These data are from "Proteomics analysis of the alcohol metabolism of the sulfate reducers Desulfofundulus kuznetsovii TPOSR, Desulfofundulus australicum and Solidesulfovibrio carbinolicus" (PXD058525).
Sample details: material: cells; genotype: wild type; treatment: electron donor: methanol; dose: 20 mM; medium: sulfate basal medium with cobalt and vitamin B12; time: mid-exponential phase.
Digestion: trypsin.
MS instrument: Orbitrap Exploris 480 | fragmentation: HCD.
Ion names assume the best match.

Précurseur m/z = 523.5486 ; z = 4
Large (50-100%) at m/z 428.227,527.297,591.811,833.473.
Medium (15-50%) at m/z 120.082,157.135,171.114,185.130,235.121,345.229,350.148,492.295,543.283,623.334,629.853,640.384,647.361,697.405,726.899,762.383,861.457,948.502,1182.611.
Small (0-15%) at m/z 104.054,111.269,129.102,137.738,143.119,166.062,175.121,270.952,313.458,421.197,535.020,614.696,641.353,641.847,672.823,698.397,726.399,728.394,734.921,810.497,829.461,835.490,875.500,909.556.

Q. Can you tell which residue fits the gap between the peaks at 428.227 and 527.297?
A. That is a gap of 99.070, so it matches valine (V) (residue mass 99.068).

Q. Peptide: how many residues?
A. Residues: 19.

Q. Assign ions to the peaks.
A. y1 +R = 175.121, y3 +AV = 345.229, y4 +F = 492.295, y5 +M = 623.334, y7 +PI = 833.473, y8 +D = 948.502, y9++ +H = 543.283, y10 +P = 1182.611, y10++ = 591.811, y11++ +V = 641.353, y13++ +GI = 726.399, b4 = 428.227, b5 +V = 527.297, b6 +L = 640.384, b7 +G = 697.405, b8 +I = 810.497, b9 +V = 909.556, b12++ +PHD = 629.853, b14++ +PI = 734.921, internal LG-CO = 143.119, internal LG = 171.114, internal PH = 235.121, internal PHD = 350.148, immonium M = 104.054, immonium F = 120.082

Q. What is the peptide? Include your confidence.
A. RGVDVLGIVPHDPIMFAVR
Certainty: firm

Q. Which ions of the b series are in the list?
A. b4, b5, b6, b7, b8, b9, b12 and b14.

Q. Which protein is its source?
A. AAA domain-containing protein (C3Y92_09495, A0A4P6HJQ3, Solidesulfovibrio carbinolicus), residues 193 to 211.